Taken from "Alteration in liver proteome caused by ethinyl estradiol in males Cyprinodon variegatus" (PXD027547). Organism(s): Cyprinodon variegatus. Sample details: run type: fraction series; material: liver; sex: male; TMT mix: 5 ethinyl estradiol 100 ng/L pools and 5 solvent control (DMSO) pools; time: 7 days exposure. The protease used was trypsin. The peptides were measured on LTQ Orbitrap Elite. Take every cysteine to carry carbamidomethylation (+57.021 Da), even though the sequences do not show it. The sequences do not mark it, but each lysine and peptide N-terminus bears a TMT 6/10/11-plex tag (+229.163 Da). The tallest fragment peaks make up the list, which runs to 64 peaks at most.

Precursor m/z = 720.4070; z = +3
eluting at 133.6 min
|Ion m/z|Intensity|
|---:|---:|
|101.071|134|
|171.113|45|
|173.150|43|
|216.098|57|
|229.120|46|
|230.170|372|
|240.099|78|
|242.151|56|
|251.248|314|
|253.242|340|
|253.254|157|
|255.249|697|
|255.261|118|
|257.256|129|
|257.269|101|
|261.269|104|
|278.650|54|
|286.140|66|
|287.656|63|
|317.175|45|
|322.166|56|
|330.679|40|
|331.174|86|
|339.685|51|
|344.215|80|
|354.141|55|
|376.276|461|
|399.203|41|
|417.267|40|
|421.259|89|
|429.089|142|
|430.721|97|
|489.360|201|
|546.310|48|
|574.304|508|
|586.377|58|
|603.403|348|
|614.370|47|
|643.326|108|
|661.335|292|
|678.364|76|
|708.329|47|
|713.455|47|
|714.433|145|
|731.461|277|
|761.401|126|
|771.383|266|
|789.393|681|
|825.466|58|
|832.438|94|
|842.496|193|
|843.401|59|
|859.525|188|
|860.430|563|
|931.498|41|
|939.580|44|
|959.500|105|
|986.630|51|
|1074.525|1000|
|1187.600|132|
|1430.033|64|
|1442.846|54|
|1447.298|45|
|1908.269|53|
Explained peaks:
| m/z | ion |
|---|---|
| 376.276 | y1 +K |
| 489.360 | y2 +L |
| 603.403 | y3 +N |
| 731.461 | y4 +Q |
| 859.525 | y5 +Q |
| 344.215 | b1 +N |
| 574.304 | b3 +TE |
| 661.335 | b4 +S |
| 789.393 | b5 +Q |
| 860.430 | b6 +A |
| 959.500 | b7 +V |
| 1074.525 | b8 +D |
| 1187.600 | b9 +L |
| 586.377 | y3-NH3 |
| 713.455 | y4-H2O |
| 714.433 | y4-NH3 |
| 842.496 | y5-NH3 |
| 643.326 | b4-H2O |
| 771.383 | b5-H2O |
| 843.401 | b6-NH3 |
| 417.267 | a2 |
| 546.310 | a3 |
| 761.401 | a5 |
| 832.438 | a6 |
| 931.498 | a7 |
| 171.113 | internal AV |
| 216.098 | internal SQ |
| 229.120 | internal DL |
| 242.151 | internal LQ |
| 286.140 | internal AVD |
| 101.071 | immonium Q |
| 230.170 | whole tag |
Peptide: NTESQAVDLLQQNLK [99%]
Modifications: only the fixed ones
Chemical formula: C87[13C]8H161N23[15N]2O31
Precursor mass error: -0.4 ppm
Bond coverage: 13 of 14
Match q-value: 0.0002
Protein match: Tetraspanin (A0A3Q2CTL3)
Residues: 129-143
Order not shown by the fragments: T2-E3